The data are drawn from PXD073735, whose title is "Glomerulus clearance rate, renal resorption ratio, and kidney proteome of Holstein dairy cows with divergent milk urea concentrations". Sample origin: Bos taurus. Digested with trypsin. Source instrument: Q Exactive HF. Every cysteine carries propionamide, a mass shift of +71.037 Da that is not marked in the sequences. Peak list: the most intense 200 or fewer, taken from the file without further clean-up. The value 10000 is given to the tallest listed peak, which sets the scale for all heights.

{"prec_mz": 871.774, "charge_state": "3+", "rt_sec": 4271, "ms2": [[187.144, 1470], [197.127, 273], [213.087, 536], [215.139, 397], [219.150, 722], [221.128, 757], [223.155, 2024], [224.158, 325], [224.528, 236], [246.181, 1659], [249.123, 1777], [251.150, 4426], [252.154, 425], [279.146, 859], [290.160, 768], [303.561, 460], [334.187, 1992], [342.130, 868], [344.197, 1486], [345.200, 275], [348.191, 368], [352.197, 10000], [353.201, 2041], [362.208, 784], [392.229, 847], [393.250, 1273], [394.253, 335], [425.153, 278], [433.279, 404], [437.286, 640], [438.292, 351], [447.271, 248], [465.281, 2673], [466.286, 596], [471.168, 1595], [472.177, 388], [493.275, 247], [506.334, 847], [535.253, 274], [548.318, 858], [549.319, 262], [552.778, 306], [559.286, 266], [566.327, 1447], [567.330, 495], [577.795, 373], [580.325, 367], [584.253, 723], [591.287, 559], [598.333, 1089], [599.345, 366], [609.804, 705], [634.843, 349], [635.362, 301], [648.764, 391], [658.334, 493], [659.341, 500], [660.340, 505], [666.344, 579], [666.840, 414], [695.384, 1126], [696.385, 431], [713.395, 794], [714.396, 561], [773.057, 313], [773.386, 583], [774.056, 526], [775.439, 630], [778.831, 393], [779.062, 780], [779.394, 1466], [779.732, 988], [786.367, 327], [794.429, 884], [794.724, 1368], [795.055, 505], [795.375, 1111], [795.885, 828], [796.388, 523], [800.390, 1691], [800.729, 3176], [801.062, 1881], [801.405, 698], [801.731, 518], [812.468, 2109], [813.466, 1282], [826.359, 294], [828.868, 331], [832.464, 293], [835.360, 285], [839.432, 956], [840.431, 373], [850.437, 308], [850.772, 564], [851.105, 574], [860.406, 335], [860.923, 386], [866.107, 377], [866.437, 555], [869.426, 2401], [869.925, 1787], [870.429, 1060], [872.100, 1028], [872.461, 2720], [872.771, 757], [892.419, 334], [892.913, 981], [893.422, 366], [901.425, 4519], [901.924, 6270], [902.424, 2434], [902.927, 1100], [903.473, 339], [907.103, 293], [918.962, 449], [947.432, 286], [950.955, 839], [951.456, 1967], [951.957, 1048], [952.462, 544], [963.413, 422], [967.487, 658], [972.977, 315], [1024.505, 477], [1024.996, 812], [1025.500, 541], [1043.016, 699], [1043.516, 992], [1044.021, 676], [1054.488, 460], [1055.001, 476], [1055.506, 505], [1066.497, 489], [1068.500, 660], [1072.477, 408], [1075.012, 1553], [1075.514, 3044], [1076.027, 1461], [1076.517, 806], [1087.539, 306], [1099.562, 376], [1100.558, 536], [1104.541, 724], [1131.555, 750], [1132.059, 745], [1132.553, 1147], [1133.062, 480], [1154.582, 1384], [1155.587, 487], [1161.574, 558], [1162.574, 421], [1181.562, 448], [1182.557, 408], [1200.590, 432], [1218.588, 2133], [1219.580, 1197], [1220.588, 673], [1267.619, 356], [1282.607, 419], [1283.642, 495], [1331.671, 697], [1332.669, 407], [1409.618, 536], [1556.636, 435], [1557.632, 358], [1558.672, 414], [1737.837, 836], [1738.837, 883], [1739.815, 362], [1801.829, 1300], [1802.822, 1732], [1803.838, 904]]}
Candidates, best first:
* TIHLTFVPDEEIGGHQGM[+15.9949]ELFVK (prob. 99%)
Matched intensity: 69%
From protein: N-acyl-aliphatic-L-amino acid amidohydrolase (ACY1, F1MR63)
Neutral mass: 2612.300 Da
Stretches of unproven order: T1-I2, P8-D9, G17-E19, V22-K23
Ions assigned: 187.144 is a2 | 197.127 is y3 2+ | 213.087 is internal PD | 215.139 is b2 | 221.128 is internal TF-CO | 223.155 is internal IH-CO | 224.158 is internal IH-CO isotope | 246.181 is y2 | 249.123 is internal TF | 251.150 is internal IH | 252.154 is internal IH isotope | 334.187 is b3-H2O | 342.130 is internal PDE | 344.197 is internal FVP | 345.200 is internal FVP isotope | 348.191 is b6-H2O 2+ | 352.197 is b3 | 353.201 is b3 isotope | 362.208 is internal LTF | 393.250 is y3 | 394.253 is y3 isotope | 437.286 is a4 | 438.292 is a4 isotope | 447.271 is b4-H2O | 465.281 is b4 | 466.286 is b4 isotope | 471.168 is internal PDEE | 506.334 is y4 | 548.318 is b5-H2O | 549.319 is b5-H2O isotope | 552.778 is y9 2+ | 566.327 is b5 | 567.330 is b5 isotope | 577.795 is y11-CH4SO 2+ | 584.253 is internal PDEEI | 609.804 is y11 2+ | 666.344 is y12 2+ | 666.840 is y12 2+ isotope | 695.384 is b6-H2O | 696.385 is b6-H2O isotope | 713.395 is b6 | 714.396 is b6 isotope | 786.367 is y14-H2O 2+ | 795.375 is y14 2+ | 800.390 is y21 3+ | 800.729 is y21 3+ isotope | 801.062 is y21 3+ 2nd isotope | 812.468 is b7 | 813.466 is b7 isotope | 839.432 is y7 | 840.431 is y7 isotope | 850.437 is parent-CH4SO 3+ | 850.772 is parent-CH4SO 3+ isotope | 851.105 is parent-CH4SO 3+ 2nd isotope | 869.426 is y16-CH4SO 2+ | 869.925 is y16-CH4SO 2+ isotope | 870.429 is y16-CH4SO 2+ 2nd isotope | 892.419 is y16-H2O 2+ | 892.913 is y16-NH3 2+ | 893.422 is y16-NH3 2+ isotope | 901.425 is y16 2+ | 901.924 is y16 2+ isotope | 902.424 is y16 2+ 2nd isotope | 902.927 is y16 2+ 3rd isotope | 918.962 is y17-CH4SO 2+ | 950.955 is y17 2+ | 967.487 is y8 | 1024.505 is y18 2+ | 1043.016 is y19-CH4SO 2+ | 1043.516 is y19-CH4SO 2+ isotope | 1044.021 is y19-CH4SO 2+ 2nd isotope | 1054.488 is b19 2+ | 1066.497 is y19-NH3 2+ | 1075.012 is y19 2+ | 1075.514 is y19 2+ isotope | 1099.562 is y20-CH4SO 2+ | 1104.541 is y9 | 1131.555 is y20 2+ | 1132.059 is y20 2+ isotope | 1132.553 is y20 2+ 2nd isotope | 1133.062 is y20 2+ 3rd isotope | 1161.574 is y10 | 1162.574 is y10 isotope | 1200.590 is y11-H2O | 1218.588 is y11 | 1331.671 is y12 | 1332.669 is y12 isotope | 1737.837 is y16-CH4SO | 1738.837 is y16-CH4SO isotope | 1801.829 is y16 | 1802.822 is y16 isotope | 1803.838 is y16 2nd isotope